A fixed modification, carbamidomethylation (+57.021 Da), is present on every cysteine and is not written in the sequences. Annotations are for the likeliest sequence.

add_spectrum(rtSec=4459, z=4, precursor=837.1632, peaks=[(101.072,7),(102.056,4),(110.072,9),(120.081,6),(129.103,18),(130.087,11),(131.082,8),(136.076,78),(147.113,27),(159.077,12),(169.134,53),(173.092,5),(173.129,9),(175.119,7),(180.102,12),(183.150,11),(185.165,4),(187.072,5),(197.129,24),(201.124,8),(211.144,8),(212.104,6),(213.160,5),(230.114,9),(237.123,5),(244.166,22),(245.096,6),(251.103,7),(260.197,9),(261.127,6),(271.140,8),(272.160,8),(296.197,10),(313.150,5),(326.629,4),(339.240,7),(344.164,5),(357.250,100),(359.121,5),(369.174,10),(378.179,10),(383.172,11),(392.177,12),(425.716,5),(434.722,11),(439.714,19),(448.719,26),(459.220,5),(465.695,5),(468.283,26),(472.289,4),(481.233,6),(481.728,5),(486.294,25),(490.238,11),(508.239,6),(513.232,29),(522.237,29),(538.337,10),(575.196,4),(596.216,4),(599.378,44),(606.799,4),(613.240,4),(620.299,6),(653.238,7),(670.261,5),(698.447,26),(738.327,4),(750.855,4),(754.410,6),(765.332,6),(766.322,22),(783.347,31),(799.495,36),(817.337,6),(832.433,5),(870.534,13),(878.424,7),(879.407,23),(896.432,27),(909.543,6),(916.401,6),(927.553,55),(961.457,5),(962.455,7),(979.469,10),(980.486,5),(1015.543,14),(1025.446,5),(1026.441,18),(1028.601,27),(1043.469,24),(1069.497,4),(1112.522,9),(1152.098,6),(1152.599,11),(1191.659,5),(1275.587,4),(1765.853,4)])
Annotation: 357.250 [y3]; 136.076 [imm. Y]; 927.553 [y9]; 169.134 [int PV-28]; 599.378 [y5]; 799.495 [y7]; 783.347 [b7]; 513.232 [b9-18^2]; 522.237 [b9^2]; 147.113 [y1]; 1028.601 [y10]; 896.432 [b8]; 448.719 [b8^2]; 698.447 [y6]; 468.283 [y4-18]; 486.294 [y4]; 197.129 [int PV]; 1043.469 [b9]; 879.407 [b8-17]; 766.322 [b7-17]; 439.714 [b8-18^2]; 129.103 [y1-18]; 1026.441 [b9-17]; 870.534 [y8]; 392.177 [b7^2]; 159.077 [int TG]; 383.172 [b7-18^2]; 183.150 [int PL-28]; 130.087 [y1-17]; 1152.599 [y21^2 13C]; 538.337 [int PVVK[GG]]; 296.197 [int PVV]; 979.469 [b9-64]; 110.072 [imm. H]; 173.129 [int TV-28]; 260.197 [y2]; 230.114 [int TGA]; 131.082 [int TG-28]; 211.144 [int PL]; 201.124 [int TV]; 272.160 [int ATV]; 878.424 [b8-18]; 653.238 [b6-17]; 101.072 [a1]; 339.240 [y3-18]; 1152.098 [y21^2]; 212.104 [int TGA-18]; 261.127 [int LM[Oxidation]]; 620.299 [b11^2]; 765.332 [b7-18]; 909.543 [y9-18]; 245.096 [int M[Oxidation]P]; 754.410 [int PVVK[GG]SE]; 670.261 [b6]; 459.220 [int K[GG]SE]; 1191.659 [y11]; 832.433 [b8-64]; 344.164 [int M[Oxidation]PV]; 359.121 [int GGED]; 173.092 [int AT]; 213.160 [int VI]; 187.072 [int EG]; 613.240 [b5]; 185.165 [int VI-28]; 596.216 [b5-17]; 326.629 [b6-18^2]; 102.056 [imm. E]; 1765.853 [y17]
Call: QAM[Oxidation]HEGLLM[Oxidation]PVVK[GG]SEGGEDYTGATVIEPLK
How sure: high, 99%
Elemental formula: C144H233N37O50S2
Calculated mass: 3344.6268 Da
Mass error: -0.9 ppm
Intensity explained: 83%
Bonds covered: 18 of 29
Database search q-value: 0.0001
Organism: Homo sapiens

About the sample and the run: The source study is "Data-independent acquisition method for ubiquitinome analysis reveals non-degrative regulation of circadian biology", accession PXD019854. Sample organism: Homo sapiens. Recorded for this sample: strain: U2OS; material: cells; treatment: MG132 (proteasome inhibitor); dose: 10 µM; time: 4 h; medium: DMEM with 10% fetal bovine serum; extract: diGly (K-ε-GG) antibody enrichment; fraction: pool P1. The peptides result from digestion with trypsin. Fragmentation: HCD; instrument: Q Exactive.